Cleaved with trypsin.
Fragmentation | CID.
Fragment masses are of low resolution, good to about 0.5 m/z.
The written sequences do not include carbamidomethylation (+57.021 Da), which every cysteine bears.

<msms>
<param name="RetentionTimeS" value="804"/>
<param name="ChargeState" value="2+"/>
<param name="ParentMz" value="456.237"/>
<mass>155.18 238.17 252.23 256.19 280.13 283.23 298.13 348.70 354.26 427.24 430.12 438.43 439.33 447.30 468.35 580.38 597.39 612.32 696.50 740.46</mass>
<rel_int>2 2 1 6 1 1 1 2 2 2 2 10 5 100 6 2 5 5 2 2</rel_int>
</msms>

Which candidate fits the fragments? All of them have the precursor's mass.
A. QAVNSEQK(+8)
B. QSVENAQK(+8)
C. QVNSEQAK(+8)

Selected: B, QSVENAQK(+8).

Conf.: very strong
Identified fragments: precursor-H2O++ 447.30 | y4 468.35 | b6-NH3 612.32 | y5 597.39 | b4-NH3 427.24 | y1 155.18 | y3 354.26 | b7-NH3 740.46 | y2 283.23